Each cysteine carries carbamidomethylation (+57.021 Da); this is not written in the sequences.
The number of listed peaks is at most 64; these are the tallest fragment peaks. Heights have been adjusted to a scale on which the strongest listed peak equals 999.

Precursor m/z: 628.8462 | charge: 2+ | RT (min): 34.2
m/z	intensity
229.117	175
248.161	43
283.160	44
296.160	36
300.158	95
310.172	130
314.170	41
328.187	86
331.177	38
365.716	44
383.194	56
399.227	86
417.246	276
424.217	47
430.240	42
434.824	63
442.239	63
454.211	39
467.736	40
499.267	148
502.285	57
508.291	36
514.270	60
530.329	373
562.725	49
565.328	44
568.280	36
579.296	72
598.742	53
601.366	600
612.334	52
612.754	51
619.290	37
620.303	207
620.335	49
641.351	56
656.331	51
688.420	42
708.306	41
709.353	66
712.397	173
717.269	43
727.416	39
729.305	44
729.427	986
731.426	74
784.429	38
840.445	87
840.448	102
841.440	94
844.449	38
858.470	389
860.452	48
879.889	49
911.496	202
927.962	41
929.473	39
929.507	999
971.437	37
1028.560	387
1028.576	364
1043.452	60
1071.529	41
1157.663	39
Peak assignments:
417.246 y3
530.329 y4
601.366 y5
729.427 y6
858.470 y7
929.507 y8
1028.576 y9
229.117 b2
328.187 b3
399.227 b4
656.331 b6
840.445 b8
712.397 y6-NH3
840.448 y7-H2O
841.440 y7-NH3
911.496 y8-H2O
310.172 b3-H2O
709.353 b7-H2O
620.335 precursor-NH3++
296.160 internal-ALE-H2O
300.158 internal-VAE
314.170 internal-ALE
Proposed sequence: EVVAEQALEIR
Estimated probability: 0.99
Modifications: none
Formula: C54H93N15O19
Calculated mass: 1255.6772 Da
Backbone bonds with an ion: 7 of 10
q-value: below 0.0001
Protein match: Transposase (CCNA_00661, A0A0H3C6B3)
Residues: 120-130
Observed mass: 1255.678 Da

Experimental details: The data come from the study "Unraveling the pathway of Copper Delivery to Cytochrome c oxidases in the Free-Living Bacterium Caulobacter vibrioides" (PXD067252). The sample derives from Caulobacter vibrioides NA1000. The protease used was trypsin. Analysis was carried out on timsTOF Pro.